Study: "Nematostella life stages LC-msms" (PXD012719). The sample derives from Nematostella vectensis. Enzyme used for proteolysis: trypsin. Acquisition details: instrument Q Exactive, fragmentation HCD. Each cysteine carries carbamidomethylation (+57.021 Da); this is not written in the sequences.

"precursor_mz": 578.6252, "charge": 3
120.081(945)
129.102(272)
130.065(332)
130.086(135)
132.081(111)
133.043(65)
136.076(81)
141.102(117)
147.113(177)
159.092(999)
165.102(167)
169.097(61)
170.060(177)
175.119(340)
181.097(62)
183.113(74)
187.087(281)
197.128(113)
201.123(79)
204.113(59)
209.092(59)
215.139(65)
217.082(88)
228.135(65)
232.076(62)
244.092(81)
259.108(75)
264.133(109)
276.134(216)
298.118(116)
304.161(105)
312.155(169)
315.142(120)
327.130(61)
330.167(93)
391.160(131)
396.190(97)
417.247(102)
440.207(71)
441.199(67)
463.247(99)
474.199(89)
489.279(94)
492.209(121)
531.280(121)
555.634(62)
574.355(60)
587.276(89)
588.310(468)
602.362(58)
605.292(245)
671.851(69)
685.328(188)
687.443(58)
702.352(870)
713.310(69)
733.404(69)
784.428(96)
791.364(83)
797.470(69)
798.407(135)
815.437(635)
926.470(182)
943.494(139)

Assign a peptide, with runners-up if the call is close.
FQDTLWQLNGNLER
Assignment confidence: high

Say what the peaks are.
175.119  y1
304.161  y2
417.247  y3
588.310  y5
702.352  y6
815.437  y7
943.494  y8
276.134  b2
391.160  b3
492.209  b4
605.292  b5
685.328  y6-NH3
798.407  y7-NH3
926.470  y8-NH3
463.247  y8-H2O(2+)
259.108  b2-NH3
474.199  b4-H2O
197.128  int TL-H2O
215.139  int TL
217.082  int DT
228.135  int LN
244.092  int QD
312.155  int DTL-H2O
330.167  int DTL
120.081  Imm-F
159.092  Imm-W

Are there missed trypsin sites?
Zero.